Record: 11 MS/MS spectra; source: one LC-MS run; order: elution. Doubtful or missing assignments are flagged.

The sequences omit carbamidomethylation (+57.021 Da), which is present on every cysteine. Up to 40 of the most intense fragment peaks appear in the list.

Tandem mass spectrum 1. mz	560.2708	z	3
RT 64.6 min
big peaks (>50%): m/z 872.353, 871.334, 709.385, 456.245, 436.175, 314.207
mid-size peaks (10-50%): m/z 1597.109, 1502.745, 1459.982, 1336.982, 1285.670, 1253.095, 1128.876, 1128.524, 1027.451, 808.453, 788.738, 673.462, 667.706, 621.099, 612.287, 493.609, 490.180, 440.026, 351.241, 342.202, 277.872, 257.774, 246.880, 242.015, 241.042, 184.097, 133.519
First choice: K(+100.02)LNPVGVPNDDHHH
Confidence: 40%
Other candidates: other (confidence 60%)
Annotated peaks: 314.207 (a2), 342.202 (b2), 436.175 (y7^2+), 456.245 (b3), 612.287 (y11^2+), 709.385 (b6), 808.453 (b7), 871.334 (y7)

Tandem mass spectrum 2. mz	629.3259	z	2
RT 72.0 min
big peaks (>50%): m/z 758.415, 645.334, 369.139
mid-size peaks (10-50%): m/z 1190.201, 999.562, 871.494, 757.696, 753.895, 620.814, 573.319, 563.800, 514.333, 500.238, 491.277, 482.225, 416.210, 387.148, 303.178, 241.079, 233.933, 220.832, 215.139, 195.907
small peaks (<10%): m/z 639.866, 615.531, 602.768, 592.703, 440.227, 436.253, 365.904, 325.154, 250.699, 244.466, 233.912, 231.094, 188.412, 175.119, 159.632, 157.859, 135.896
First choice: EEQILNK(+100.02)QR
Confidence: 90%
Mods: succinylation on K7; Calculated mass: 1256.6361 Da; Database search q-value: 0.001; Protein match: Succinate dehydrogenase [ubiquinone] cytochrome b subunit, mitochondrial (SDH3, P33421)
Annotated peaks: 175.119 (y1), 231.094 (a2), 241.079 (b2-18), 303.178 (y2), 369.139 (b3-18), 387.148 (b3), 436.253 (y6^2+), 482.225 (b4-18), 500.238 (b4), 620.814 (precursor-17^2+), 645.334 (y4), 758.415 (y5), 871.494 (y6), 999.562 (y7)

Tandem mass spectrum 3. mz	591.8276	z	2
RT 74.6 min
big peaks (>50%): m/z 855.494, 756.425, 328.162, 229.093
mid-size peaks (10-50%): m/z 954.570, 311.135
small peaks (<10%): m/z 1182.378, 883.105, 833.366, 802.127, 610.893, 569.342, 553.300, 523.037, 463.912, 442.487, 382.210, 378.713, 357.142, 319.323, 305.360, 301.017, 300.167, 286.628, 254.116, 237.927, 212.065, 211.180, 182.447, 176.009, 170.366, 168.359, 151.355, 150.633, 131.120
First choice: NNVVPK(+100.02)NIGK
Confidence: 30%
Other candidates: NNVVPKNIGK(+100.02) (confidence 10%); other (confidence 60%)
Annotated peaks for the leading candidate: 212.065 (b2-17), 229.093 (b2), 300.167 (a3), 311.135 (b3-17), 328.162 (b3), 378.713 (y6^2+), 553.300 (internal PK(+100.02)NI), 756.425 (y6), 855.494 (y7), 954.570 (y8)

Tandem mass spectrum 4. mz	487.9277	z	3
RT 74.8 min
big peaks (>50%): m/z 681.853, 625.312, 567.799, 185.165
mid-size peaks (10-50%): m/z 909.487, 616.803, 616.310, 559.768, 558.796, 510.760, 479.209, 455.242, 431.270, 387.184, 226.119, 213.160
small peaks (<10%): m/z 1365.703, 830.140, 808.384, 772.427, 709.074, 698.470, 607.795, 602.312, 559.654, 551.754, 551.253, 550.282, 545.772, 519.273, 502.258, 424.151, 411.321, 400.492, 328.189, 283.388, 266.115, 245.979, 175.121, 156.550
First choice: VIDPQHSDKPNVL
Confidence: 99%
Mods: none; Calculated mass: 1460.7623 Da; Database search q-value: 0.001; Protein match: Rotenone-insensitive NADH-ubiquinone oxidoreductase, mitochondrial (NDI1, P32340)
Annotated peaks: 185.165 (a2), 213.160 (b2), 226.119 (internal PQ), 328.189 (b3), 455.242 (y8^2+), 510.760 (b9^2+), 519.273 (y9^2+), 550.282 (b10-18^2+), 558.796 (y10-18^2+), 567.799 (y10^2+), 607.795 (b11-17^2+), 616.310 (b11^2+), 616.803 (y11-17^2+), 625.312 (y11^2+), 681.853 (y12^2+), 772.427 (y7), 909.487 (y8)

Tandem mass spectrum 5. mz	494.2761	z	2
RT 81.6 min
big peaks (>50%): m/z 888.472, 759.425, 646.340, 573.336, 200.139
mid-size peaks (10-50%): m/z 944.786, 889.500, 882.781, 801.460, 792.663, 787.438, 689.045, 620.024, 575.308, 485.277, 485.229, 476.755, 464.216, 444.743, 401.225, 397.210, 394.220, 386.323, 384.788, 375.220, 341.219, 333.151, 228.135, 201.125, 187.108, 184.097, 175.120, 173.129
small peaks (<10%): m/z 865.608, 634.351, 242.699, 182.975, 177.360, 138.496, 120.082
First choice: not identified

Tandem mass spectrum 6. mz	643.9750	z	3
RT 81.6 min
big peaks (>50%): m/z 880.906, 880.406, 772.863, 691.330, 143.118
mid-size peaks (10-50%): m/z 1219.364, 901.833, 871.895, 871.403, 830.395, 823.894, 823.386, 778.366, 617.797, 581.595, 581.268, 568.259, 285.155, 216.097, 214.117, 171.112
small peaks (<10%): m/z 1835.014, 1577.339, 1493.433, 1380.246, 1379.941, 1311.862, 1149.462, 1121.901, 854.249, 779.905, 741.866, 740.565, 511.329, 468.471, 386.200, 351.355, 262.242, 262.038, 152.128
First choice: AVNTYFVEK(+100.02)EHAEHR
Confidence: 90%
Mods: succinylation on K9; Calculated mass: 1928.9017 Da; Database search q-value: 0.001; Protein match: Cytochrome c oxidase subunit 13, mitochondrial (COX13, P32799)
Annotated peaks: 143.118 (a2), 171.112 (b2), 214.117 (internal VN), 216.097 (internal NT), 285.155 (b3), 386.200 (b4), 568.259 (y8^2+), 617.797 (y9^2+), 691.330 (y10^2+), 772.863 (y11^2+), 778.366 (y6), 823.386 (y12^2+), 823.894 (y12^2+ M+1), 871.403 (y13-18^2+), 871.895 (y13-17^2+), 880.406 (y13^2+), 880.906 (y13^2+ M+1)

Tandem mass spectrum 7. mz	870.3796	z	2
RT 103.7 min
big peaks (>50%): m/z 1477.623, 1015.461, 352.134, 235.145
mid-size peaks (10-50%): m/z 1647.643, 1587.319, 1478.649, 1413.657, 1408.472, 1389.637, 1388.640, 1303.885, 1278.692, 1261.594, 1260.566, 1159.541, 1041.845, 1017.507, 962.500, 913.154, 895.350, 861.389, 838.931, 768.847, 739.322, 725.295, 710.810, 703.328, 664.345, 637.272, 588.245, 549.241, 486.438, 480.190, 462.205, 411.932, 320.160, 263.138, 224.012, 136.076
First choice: YVGCTGSPAGSHTIM(+15.99)W
Confidence: 90%
Mods: oxidation on M15; Calculated mass: 1738.7443 Da; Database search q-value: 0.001; Protein match: Cytochrome c oxidase subunit 4, mitochondrial (COX4, P04037)
Annotated peaks: 136.076 (immonium Y), 235.145 (a2), 263.138 (b2), 320.160 (b3), 352.134 (y2), 480.190 (b4), 703.328 (y5), 710.810 (y13^2+), 725.295 (b7), 739.322 (y14^2+), 861.389 (precursor-18^2+), 1015.461 (y9), 1159.541 (y11), 1260.566 (y12), 1388.640 (b14), 1389.637 (b14 M+1), 1477.623 (y14)

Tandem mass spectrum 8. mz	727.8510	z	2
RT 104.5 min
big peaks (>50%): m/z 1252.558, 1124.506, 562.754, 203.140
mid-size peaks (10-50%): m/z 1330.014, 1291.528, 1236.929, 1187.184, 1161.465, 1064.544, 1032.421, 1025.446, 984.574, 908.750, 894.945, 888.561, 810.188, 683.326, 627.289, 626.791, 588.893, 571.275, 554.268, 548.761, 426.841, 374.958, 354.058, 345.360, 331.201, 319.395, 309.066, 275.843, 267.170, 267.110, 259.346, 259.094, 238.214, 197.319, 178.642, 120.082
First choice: EHPGK(+100.02)FDNVQLA
Confidence: 40%
Other candidates: other (confidence 60%)
Annotated peaks: 120.082 (immonium F), 203.140 (y2), 267.110 (b2), 331.201 (y3), 562.754 (b9^2+), 626.791 (b10^2+), 627.289 (b10^2+ M+1), 683.326 (b11^2+), 1025.446 (b8), 1124.506 (b9), 1252.558 (b10)

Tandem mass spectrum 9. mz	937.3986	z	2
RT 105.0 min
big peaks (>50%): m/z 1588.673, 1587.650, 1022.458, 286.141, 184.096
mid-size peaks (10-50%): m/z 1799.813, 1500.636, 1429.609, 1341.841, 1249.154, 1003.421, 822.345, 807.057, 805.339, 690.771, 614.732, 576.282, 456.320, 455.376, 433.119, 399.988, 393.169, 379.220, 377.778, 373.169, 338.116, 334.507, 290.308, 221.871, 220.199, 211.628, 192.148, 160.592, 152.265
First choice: GK(+100.02)SADEYSLYDM(+15.99)YSK via the M+1 peak
Confidence: 40%
Other candidates: other (confidence 60%)
Annotated peaks: 286.141 (b2), 373.169 (b3), 822.345 (y6), 1022.458 (y8), 1429.609 (y11), 1500.636 (y12), 1587.650 (y13)

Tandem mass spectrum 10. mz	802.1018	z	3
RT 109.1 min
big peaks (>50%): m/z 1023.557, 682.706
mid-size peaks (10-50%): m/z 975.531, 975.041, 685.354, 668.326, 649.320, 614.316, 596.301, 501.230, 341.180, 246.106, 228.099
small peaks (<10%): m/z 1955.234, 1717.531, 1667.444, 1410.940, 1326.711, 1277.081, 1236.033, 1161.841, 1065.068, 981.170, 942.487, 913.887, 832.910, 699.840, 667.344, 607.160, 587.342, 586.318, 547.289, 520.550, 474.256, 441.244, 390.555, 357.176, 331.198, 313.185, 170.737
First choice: ASSLPPNALKPAFGPPDKVAAQK(+100.02)
Confidence: 35%
Other candidates: other (confidence 65%)
Annotated peaks: 228.099 (b3-18), 246.106 (b3), 341.180 (b4-18), 357.176 (y2-18), 547.289 (y10-17^2+), 649.320 (b7-18), 667.344 (b7), 975.041 (y18^2+), 1023.557 (y19^2+)

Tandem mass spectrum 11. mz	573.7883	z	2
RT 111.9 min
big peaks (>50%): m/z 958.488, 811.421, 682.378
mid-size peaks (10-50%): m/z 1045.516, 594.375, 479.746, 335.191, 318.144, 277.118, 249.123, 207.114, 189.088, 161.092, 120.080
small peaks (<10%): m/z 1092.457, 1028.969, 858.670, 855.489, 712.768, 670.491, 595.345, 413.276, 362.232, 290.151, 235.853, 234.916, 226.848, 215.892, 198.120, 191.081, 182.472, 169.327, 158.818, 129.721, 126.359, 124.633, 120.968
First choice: TSFESFLSTK
Confidence: 99%
Mods: none; Calculated mass: 1145.5605 Da; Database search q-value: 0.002; Protein match: 2-oxoglutarate dehydrogenase, mitochondrial (KGD1, P20967)
Annotated peaks: 120.080 (immonium F), 161.092 (a2), 189.088 (b2), 249.123 (internal FE-28), 277.118 (internal FE), 318.144 (b3-18), 335.191 (y3), 479.746 (y8^2+), 595.345 (y5), 682.378 (y6), 811.421 (y7), 958.488 (y8), 1045.516 (y9)

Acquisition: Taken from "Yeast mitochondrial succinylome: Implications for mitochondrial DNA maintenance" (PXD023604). The origin of the sample is Saccharomyces cerevisiae. Sample details: material: mitochondria (mitoplasts); genotype: wild type; extract: anti-succinyllysine enrichment. The digestion used trypsin. For these measurements the instrument was LTQ Orbitrap Elite and fragmentation was done by HCD.